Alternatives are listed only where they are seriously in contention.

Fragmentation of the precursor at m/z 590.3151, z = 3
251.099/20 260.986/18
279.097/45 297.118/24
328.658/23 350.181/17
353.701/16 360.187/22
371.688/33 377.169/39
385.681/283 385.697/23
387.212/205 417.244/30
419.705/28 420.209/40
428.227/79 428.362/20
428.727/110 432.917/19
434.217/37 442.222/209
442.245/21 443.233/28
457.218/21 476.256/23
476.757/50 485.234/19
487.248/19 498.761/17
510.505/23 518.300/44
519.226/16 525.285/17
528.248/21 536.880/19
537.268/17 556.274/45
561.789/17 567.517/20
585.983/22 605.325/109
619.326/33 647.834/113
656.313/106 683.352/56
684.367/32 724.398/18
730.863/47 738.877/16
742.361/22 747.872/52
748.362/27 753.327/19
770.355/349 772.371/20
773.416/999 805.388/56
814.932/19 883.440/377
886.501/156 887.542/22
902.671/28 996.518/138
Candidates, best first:
#1 DGRGAAQNIIPASTGAAKA	very high
Molecular formula: C73H125N25O26; Calculated mass: 1767.9228 Da; Mass error: +0.4 ppm; Intensity explained: 69%; Cleavages seen: 9 of 18; Precursor neutral mass: 1767.923 Da; Stretches of unproven order: D1-A5, P11-A12, G15-A19
Explained peaks:
251.099/20 [?] 260.986/18 [?]
279.097/45 [?] 297.118/24 [?]
328.658/23 [b7(2+)] 350.181/17 [?]
353.701/16 [?] 360.187/22 [?]
371.688/33 [?] 377.169/39 [b8-NH3(2+)]
385.681/283 [b8(2+)] 385.697/23 [?]
387.212/205 [y9(2+)] 417.244/30 [y5]
419.705/28 [?] 420.209/40 [?]
428.227/79 [?] 428.362/20 [?]
428.727/110 [?] 432.917/19 [?]
434.217/37 [?] 442.222/209 [b9(2+)]
442.245/21 [?] 443.233/28 [?]
457.218/21 [b5] 476.256/23 [?]
476.757/50 [?] 485.234/19 [PASTGA internal]
487.248/19 [?] 498.761/17 [b10(2+)]
510.505/23 [?] 518.300/44 [y6]
519.226/16 [?] 525.285/17 [?]
528.248/21 [b6] 536.880/19 [?]
537.268/17 [?] 556.274/45 [?]
561.789/17 [?] 567.517/20 [?]
585.983/22 [?] 605.325/109 [y7]
619.326/33 [?] 647.834/113 [?]
656.313/106 [b7] 683.352/56 [?]
684.367/32 [?] 724.398/18 [?]
730.863/47 [?] 738.877/16 [?]
742.361/22 [a8] 747.872/52 [?]
748.362/27 [?] 753.327/19 [b8-NH3]
770.355/349 [b8] 772.371/20 [?]
773.416/999 [y9] 805.388/56 [?]
814.932/19 [?] 883.440/377 [b9]
886.501/156 [y10] 887.542/22 [?]
902.671/28 [?] 996.518/138 [b10]

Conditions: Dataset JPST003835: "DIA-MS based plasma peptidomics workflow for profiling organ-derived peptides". Taxonomy: Mus musculus. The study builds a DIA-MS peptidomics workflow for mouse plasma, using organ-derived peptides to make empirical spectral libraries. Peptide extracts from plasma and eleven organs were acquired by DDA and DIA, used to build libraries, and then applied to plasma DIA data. Sample details: material: muscle; extract: endogenous peptide extract. Keep in mind that nobody digested this sample with a protease before measuring it. Data acquired on timsTOF HT.